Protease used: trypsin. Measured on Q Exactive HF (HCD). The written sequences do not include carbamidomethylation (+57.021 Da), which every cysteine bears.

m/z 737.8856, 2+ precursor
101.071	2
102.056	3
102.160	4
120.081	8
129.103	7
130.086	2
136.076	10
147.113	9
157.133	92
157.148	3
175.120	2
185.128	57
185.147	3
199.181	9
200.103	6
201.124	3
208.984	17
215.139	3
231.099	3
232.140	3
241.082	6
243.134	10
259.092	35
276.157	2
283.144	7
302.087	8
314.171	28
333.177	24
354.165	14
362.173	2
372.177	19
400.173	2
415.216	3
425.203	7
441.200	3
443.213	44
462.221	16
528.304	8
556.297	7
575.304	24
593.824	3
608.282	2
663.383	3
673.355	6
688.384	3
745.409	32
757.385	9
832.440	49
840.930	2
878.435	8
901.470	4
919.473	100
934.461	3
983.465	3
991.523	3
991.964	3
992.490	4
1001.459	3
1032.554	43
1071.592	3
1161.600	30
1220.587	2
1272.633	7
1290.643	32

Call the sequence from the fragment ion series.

The precursor, m/z 737.8856 with charge state 2+, has neutral mass 1473.757 Da.

y series, read from the C-terminus, beginning at water plus a proton (19.018):
y1 147.113: +128.095 = K
y2 276.157: +129.044 = E
y3 333.177: +57.020 = G
y4 462.221: +129.044 = E
y5 575.304: +113.083 = L/I
y6 688.384: +113.080 = L/I
y7 745.409: +57.025 = G
y8 832.440: +87.031 = S
y9 919.473: +87.033 = S
y10 1032.554: +113.081 = L/I
y11 1161.600: +129.046 = E
y12 1290.643: +129.043 = E
MH+ - last y ion: 184.12 = a gap consistent with A + L/I

b ladder, read from the N-terminal end, beginning with a proton (1.007):
b2 185.128: +184.121 = a gap consistent with A + L/I
b3 314.171: +129.043 = E
b4 443.213: +129.042 = E
b5 556.297: +113.084 = L/I

From these steps alone: <gap 184.121>EELSSGLLEGEK. Leu and Ile weigh the same, so both are written L.

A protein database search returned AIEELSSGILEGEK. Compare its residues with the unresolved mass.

- AI: calculated 184.121, observed 184.121
Whole peptide: calculated 1473.756 Da, measured 1473.757.

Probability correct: 99%
Explained peaks:
- 102.056: immonium E
- 129.103: y1-H2O
- 130.086: y1-NH3
- 147.113: y1
- 157.133: a2
- 185.128: b2
- 201.124: internal-LS
- 215.139: internal-IE-CO
- 231.099: internal-EE-CO
- 241.082: internal-EE-H2O
- 243.134: internal-IE
- 259.092: internal-EE
- 276.157: y2
- 314.171: b3
- 333.177: y3
- 354.165: internal-IEE-H2O
- 372.177: internal-IEE
- 415.216: a4
- 425.203: b4-H2O
- 443.213: b4
- 462.221: y4
- 528.304: a5
- 556.297: b5
- 575.304: y5
- 688.384: y6
- 745.409: y7
- 832.440: y8
- 901.470: y9-H2O
- 919.473: y9
- 1032.554: y10
- 1161.600: y11
- 1272.633: y12-H2O
- 1290.643: y12